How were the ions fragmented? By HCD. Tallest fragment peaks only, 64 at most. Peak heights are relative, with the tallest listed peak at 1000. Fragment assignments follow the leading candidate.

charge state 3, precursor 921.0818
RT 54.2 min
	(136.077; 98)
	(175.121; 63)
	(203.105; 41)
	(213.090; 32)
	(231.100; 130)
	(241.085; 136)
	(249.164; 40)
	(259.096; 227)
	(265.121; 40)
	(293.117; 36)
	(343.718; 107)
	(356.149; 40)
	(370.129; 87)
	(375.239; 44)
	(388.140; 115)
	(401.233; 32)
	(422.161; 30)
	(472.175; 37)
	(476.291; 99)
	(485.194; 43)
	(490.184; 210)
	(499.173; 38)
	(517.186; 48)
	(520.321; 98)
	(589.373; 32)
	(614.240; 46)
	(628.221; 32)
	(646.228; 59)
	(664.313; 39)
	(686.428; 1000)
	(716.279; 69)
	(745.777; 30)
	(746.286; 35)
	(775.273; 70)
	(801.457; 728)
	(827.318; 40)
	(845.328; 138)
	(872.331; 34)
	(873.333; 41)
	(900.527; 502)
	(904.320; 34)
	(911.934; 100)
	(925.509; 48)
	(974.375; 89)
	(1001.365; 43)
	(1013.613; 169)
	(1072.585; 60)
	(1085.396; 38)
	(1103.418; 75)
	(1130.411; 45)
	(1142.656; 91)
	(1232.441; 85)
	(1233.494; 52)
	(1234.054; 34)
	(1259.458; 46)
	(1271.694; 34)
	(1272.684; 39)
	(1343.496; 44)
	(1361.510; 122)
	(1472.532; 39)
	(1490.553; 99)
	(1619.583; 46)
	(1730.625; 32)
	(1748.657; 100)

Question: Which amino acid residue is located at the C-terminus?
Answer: Residue: arginine (R).

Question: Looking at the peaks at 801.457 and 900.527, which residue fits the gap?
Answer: gap=99.070; residue=valine (V); residue mass=99.068

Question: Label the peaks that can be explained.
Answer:
  175.121 y1
  375.239 y3
  476.291 y4
  589.373 y5
  686.428 y6
  343.718 y6 2+
  801.457 y7
  401.233 y7 2+
  900.527 y8
  1013.613 y9
  1142.656 y10
  1271.694 y11
  231.100 b2
  490.184 b5
  716.279 b7
  845.328 b8
  974.375 b9
  1103.418 b10
  1361.510 b12
  1490.553 b13
  1619.583 b14
  213.090 b2-H2O
  472.175 b5-H2O
  827.318 b8-H2O
  1085.396 b10-H2O
  1343.496 b12-H2O
  1472.532 b13-H2O
  1730.625 b15-H2O
  203.105 a2
  241.085 EE-H2O internal
  259.096 EE internal
  356.149 PEE internal
  370.129 EEE-H2O internal
  388.140 EEE internal
  485.194 PEEE internal
  517.186 EEEE internal
  614.240 PEEEE internal

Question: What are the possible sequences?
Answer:
1. TESGDPEEEEEEEEELVDPLTTVR - confident, 99%

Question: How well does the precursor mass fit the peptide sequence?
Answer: The theoretical value, m/z 921.0734, yields a relative error of +9.1 ppm.

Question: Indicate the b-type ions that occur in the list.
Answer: b2, b5, b7, b8, b9, b10, b12, b13 and b14.

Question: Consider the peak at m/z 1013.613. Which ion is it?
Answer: The peak at m/z 1013.613 is y9: the last 9 residues (LVDPLTTVR), charge 1+.

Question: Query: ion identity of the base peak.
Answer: m/z 686.428, ion y6, the last 6 residues (PLTTVR), charge 1+.